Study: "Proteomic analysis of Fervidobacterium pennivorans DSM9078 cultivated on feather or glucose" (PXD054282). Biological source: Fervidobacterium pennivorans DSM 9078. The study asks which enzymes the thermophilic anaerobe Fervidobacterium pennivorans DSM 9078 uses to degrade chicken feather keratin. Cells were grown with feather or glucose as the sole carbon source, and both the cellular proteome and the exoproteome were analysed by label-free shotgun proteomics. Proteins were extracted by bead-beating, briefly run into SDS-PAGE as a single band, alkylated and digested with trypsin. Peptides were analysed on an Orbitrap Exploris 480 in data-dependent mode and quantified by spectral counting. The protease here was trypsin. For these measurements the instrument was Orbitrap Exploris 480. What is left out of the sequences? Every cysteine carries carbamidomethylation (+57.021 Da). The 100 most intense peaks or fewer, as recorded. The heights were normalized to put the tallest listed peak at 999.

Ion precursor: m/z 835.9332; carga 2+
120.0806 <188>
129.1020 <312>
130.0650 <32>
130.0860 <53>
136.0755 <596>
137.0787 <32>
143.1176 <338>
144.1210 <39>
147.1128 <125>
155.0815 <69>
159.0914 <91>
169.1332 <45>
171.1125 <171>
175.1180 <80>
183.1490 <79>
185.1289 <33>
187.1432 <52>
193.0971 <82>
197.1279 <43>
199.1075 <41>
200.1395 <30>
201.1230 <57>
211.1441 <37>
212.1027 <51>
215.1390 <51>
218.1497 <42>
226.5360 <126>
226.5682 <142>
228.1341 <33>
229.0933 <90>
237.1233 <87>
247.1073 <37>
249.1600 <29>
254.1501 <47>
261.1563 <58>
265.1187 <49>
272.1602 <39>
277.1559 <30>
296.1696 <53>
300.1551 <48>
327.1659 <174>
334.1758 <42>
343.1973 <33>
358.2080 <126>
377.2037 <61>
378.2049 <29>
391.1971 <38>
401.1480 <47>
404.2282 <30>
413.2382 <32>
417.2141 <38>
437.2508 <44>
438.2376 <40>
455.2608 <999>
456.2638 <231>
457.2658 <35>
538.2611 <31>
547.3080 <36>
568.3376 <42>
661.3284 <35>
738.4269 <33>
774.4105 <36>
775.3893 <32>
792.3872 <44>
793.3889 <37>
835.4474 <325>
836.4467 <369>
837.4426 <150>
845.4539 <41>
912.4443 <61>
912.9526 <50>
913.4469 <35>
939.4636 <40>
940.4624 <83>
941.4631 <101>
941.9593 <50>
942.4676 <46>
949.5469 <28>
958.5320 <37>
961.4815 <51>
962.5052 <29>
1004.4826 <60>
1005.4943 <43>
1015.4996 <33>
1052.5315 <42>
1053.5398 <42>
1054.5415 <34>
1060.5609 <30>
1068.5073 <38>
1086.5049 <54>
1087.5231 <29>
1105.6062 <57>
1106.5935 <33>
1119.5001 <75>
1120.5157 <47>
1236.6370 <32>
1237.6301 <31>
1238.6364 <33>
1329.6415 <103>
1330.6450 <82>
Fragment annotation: y1 (147.1128) | y2 (261.1563) | y3 (358.2080) | y4 (455.2608) | y5 (568.3376) | y7 (845.4539) | y8 (958.5320) | y9 (1105.6062) | y10 (1236.6370) | b2 (171.1125) | b3 (334.1758) | b8 (940.4624) | y1-H2O (129.1020) | y1-NH3 (130.0860) | y4-H2O (437.2508) | y4-NH3 (438.2376) | b4-H2O (417.2141) | b9-NH3 (1086.5049) | a2 (143.1176) | internal IP-CO (183.1490) | internal LN-CO (200.1395) | internal IP (211.1441) | internal PN (212.1027) | internal LN (228.1341) | internal YT-CO (237.1233) | internal YT-H2O (247.1073) | internal IY-CO (249.1600) | internal YT (265.1187) | internal IY (277.1559) | internal IYT (378.2049) | internal LNY (391.1971) | F immonium (120.0806) | Y immonium (136.0755) | Y immonium+i (137.0787) | a2+i (144.1210) | y4+i (456.2638) | y4+2i (457.2658) | y10+i (1237.6301) | y10+2i (1238.6364)
First choice: GIYTMFLNYIPPNK, very high, 99%
Molecular formula: C80H119N17O20S